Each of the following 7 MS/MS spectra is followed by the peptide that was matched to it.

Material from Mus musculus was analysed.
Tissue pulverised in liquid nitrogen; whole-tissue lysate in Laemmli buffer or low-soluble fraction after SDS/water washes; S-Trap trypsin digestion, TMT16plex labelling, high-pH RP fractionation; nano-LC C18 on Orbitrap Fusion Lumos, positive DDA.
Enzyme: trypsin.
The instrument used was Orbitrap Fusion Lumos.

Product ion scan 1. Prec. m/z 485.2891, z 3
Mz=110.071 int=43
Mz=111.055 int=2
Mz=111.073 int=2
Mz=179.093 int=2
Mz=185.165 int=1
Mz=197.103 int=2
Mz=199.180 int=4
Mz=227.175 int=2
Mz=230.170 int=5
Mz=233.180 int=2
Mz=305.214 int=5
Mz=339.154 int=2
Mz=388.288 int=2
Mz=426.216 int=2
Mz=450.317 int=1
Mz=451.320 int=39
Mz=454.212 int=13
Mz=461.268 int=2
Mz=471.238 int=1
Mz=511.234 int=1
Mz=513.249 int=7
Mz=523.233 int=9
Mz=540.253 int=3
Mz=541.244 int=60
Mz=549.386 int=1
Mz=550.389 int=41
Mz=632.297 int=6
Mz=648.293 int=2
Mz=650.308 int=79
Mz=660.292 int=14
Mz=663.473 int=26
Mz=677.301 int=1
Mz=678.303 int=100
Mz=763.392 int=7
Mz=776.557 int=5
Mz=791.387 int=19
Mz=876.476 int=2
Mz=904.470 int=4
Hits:
#1 [+304.2071]-C[+45.9877]SHLLVK[+304.2071], probability 0.90
Observed mass: 1452.845 Da
Marked peaks: y1+ 451.320 | y2+ 550.389 | y3+ 663.473 | y4+ 776.557 | b1+ 454.212 | b2+ 541.244 | b3+ 678.303 | b4+ 791.387 | b5+ 904.470 | b2-H2O+ 523.233 | b3-H2O+ 660.292 | a1+ 426.216 | a2+ 513.249 | a3+ 650.308 | a4+ 763.392 | a5+ 876.476 | int LL-CO 199.180 | int LL 227.175 | imm H 110.071 | tag ion 305.214 | imm H 13C 111.073

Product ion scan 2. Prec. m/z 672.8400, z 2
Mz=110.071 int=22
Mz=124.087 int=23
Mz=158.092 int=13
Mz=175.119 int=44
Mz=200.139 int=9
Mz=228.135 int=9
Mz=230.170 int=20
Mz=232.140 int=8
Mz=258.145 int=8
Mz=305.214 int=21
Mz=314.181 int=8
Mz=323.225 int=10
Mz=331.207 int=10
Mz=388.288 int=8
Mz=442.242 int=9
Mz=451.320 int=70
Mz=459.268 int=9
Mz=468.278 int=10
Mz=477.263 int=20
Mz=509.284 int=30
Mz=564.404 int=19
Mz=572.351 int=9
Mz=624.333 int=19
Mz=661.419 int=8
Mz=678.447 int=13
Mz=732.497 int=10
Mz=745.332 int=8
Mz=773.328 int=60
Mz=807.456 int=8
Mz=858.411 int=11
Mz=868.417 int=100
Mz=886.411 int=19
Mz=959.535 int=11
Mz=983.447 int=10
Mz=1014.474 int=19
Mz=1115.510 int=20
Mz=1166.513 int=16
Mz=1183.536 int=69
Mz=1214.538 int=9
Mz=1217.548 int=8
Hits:
#1 [+304.2071]-GDFC[+45.9877]IQVGR, probability 0.90
Observed mass: 1343.665 Da
Marked peaks: y1+ 175.119 | y2+ 232.140 | y3+ 331.207 | y4+ 459.268 | y5+ 572.351 | y7+ 868.417 | y8+ 983.447 | b2+ 477.263 | b3+ 624.333 | b4+ 773.328 | b5+ 886.411 | b6+ 1014.474 | y1-NH3+ 158.092 | y3-NH3+ 314.181 | y4-NH3+ 442.242 | a4+ 745.332 | a5+ 858.411 | int QV-CO 200.139 | int QV 228.135 | tag ion 305.214

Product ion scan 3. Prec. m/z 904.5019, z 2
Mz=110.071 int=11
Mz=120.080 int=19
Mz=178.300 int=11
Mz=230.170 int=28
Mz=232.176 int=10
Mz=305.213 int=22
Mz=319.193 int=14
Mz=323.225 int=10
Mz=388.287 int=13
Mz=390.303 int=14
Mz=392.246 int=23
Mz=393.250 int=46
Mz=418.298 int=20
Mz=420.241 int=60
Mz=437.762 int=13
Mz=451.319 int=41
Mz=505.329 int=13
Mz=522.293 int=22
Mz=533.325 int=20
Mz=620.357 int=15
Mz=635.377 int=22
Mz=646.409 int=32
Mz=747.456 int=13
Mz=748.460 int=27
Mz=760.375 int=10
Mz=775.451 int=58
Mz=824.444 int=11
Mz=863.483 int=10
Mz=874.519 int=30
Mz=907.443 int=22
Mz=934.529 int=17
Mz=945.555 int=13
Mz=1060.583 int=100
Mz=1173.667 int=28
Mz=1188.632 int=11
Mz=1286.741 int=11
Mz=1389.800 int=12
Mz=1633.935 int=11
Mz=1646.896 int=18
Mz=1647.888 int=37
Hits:
#1 [+304.2071]-LSDFGLC[+45.9877]TGLK[+304.2071], probability 0.90
Observed mass: 1806.989 Da
Marked peaks: y1+ 451.319 | y8+ 1188.632 | b1+ 418.298 | b2+ 505.329 | b3+ 620.357 | b5+ 824.444 | a1+ 390.303 | imm F 120.080 | tag ion 305.213

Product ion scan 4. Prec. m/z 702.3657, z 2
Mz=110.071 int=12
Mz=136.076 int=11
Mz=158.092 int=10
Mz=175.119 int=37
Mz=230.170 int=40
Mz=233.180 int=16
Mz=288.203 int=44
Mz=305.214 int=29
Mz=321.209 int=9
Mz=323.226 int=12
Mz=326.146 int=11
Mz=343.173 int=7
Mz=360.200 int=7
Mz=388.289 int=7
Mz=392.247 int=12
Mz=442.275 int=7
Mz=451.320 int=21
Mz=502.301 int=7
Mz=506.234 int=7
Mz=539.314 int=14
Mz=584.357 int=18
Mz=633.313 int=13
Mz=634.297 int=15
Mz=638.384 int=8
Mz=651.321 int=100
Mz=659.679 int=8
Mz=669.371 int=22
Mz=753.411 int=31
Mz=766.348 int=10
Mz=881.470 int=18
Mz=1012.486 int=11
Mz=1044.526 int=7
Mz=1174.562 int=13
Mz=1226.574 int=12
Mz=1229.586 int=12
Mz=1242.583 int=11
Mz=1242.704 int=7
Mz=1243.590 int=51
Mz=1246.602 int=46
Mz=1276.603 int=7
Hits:
#1 (tmtpro)-SFVDQYGQR, probability 0.99
PTMs: a TMTpro tag on the N-terminus | Intensity explained: 45% | Species: Mus musculus | Observed mass: 1402.717 Da | Order not shown by the fragments: G7-Q8
Marked peaks: y1+ 175.119 | y3+ 360.200 | y5+ 651.321 | y6+ 766.348 | y8+ 1012.486 | b1+ 392.247 | b2+ 539.314 | b3+ 638.384 | b4+ 753.411 | b5+ 881.470 | b6+ 1044.526 | y1-NH3+ 158.092 | y3-NH3+ 343.173 | y4-NH3+ 506.234 | y5-NH3+ 634.297 | imm Y 136.076 | tag ion 305.214

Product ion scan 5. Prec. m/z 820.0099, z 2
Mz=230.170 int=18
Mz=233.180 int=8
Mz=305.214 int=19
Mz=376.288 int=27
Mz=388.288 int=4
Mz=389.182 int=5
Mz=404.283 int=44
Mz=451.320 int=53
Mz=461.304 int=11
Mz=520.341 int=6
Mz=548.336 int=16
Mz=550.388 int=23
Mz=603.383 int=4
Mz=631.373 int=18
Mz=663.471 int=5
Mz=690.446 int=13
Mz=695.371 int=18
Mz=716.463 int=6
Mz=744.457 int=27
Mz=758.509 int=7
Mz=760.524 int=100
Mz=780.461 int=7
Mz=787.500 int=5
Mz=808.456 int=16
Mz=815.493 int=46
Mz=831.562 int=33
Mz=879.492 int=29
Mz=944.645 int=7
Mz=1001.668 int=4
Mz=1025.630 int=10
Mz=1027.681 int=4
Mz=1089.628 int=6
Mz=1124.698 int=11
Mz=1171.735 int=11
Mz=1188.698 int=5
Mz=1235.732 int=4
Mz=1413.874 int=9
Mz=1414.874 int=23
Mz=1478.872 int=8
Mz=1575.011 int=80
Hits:
#1 (tmtpro)-VGSM(ox)IAPLVK(tmtpro), probability 0.99
PTMs: a TMTpro tag on the N-terminus, oxidation on M4 and a TMTpro tag on K10 | Intensity explained: 74% | Species: Mus musculus | Observed mass: 1638.005 Da | Order not shown by the fragments: none
Marked peaks: y1+ 451.320 | y2+ 550.388 | y3+ 663.471 | y4+ 760.524 | y5+ 831.562 | y6+ 944.645 | y9+ 1235.732 | b1+ 404.283 | b2+ 461.304 | b3+ 548.336 | b4+ 695.371 | b5+ 808.456 | b6+ 879.492 | b8+ 1089.628 | b9+ 1188.698 | y7-CH4SO+ 1027.681 | y9-CH4SO+ 1171.735 | b4-CH4SO+ 631.373 | b5-CH4SO+ 744.457 | b6-CH4SO+ 815.493 | b8-CH4SO+ 1025.630 | b9-CH4SO+ 1124.698 | a1+ 376.288 | a3+ 520.341 | a5+ 780.461 | tag ion 305.214

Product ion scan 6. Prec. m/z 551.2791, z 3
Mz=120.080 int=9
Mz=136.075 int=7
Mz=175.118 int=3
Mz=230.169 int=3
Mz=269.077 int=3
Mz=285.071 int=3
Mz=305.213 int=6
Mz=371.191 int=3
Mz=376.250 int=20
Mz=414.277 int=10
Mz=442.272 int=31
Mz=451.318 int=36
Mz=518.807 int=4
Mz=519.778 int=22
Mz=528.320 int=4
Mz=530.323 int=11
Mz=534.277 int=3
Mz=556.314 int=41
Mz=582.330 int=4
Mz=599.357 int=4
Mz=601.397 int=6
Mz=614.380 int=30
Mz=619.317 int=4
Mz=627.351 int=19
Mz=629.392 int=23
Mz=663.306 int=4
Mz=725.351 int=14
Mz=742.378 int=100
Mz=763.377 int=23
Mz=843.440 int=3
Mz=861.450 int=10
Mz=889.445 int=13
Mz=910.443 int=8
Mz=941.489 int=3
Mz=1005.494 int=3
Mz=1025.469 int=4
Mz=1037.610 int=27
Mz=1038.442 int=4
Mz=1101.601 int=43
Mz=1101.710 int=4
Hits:
#1 [+304.2071]-HNADFC[+45.9877]YK[+304.2071], probability 0.90
Species: Mus musculus | Observed mass: 1650.815 Da
Marked peaks: y1+ 451.318 | y2+ 614.380 | y3+ 763.377 | y4+ 910.443 | y5+ 1025.469 | b1+ 442.272 | b2+ 556.314 | b3+ 627.351 | b4+ 742.378 | b5+ 889.445 | b6+ 1038.442 | b4-NH3+ 725.351 | a1+ 414.277 | a2+ 528.320 | a3+ 599.357 | a5+ 861.450 | imm F 120.080 | imm Y 136.075 | tag ion 305.213

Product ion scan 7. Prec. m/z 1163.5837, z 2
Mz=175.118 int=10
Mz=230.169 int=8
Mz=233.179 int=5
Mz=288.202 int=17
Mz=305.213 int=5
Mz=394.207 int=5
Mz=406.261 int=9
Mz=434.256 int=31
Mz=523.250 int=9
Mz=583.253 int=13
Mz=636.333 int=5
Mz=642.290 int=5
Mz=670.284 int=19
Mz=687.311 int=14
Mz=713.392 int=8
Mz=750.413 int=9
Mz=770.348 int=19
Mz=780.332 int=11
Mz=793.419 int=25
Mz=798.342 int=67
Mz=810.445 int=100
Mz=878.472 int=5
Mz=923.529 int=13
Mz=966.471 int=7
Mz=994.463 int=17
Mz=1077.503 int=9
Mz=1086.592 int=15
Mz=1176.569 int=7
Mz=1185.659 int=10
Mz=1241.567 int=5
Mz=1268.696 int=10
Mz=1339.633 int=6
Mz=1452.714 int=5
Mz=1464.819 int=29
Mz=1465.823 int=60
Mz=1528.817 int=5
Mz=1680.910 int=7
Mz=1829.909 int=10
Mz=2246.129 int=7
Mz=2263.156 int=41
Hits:
#1 [+304.2071]-EC[+45.9877]SQPVM[+15.9949]VYIPPQAELR, probability 0.90
Species: Mus musculus | Observed mass: 2325.153 Da
Marked peaks: y1+ 175.118 | y2+ 288.202 | y6+ 713.392 | y7+ 810.445 | y8+ 923.529 | y9+ 1086.592 | y10+ 1185.659 | y13+ 1528.817 | b1+ 434.256 | b2+ 583.253 | b3+ 670.284 | b4+ 798.342 | b6+ 994.463 | y7-NH3+ 793.419 | y11-CH4SO+ 1268.696 | y13-CH4SO+ 1464.819 | b4-H2O+ 780.332 | b7-CH4SO+ 1077.503 | b8-CH4SO+ 1176.569 | b9-CH4SO+ 1339.633 | b10-CH4SO+ 1452.714 | a1+ 406.261 | a3+ 642.290 | a4+ 770.348 | a6+ 966.471 | int PPQA 394.207 | int PPQAE 523.250 | int PPQAEL 636.333 | tag ion 305.213